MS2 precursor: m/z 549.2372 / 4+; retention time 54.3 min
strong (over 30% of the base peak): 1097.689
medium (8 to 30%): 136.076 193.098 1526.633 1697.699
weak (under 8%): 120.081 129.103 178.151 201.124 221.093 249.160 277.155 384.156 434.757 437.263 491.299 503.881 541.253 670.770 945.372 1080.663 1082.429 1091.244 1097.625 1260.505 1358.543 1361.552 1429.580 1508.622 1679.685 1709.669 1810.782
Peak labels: 541.253 [y(4)], 945.372 [y(8)], 1082.429 [y(9) +H], 1358.543 [y(11) +EF], 1429.580 [y(12) +A], 1526.633 [y(13) +P], 1697.699 [y(15) +GN], 1810.782 [y(16) +L], 221.093 [b(2) +GY], 384.156 [b(3) +Y], 670.770 [y(11)-H2O++], 1508.622 [y(13)-H2O], 1679.685 [y(15)-H2O], 193.098 [a(2)], 120.081 [immonium F], 136.076 [immonium Y]
Putative peptide: GYYLGNPAEFHDSSDHHTF
Chance of being right: 99%
Modifications: none
Formula: C99H128N26O32
Monoisotopic mass: 2192.9188 Da
Bonds covered: 9 of 18
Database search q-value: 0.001
Organism: Homo sapiens
Residues the ladder does not order: G1-Y2, G5-N6, E9-F10, D12-D15, H16-F19

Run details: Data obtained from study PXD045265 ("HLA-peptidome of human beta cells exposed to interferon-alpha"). The sample is from Homo sapiens. Sample details: strain: ECN90 beta-cell line; material: pancreatic beta cells; treatment: interferon-alpha; fraction: odd HPLC fractions pool. Measurement was carried out with no protease digestion. The peptides were measured on Q Exactive HF.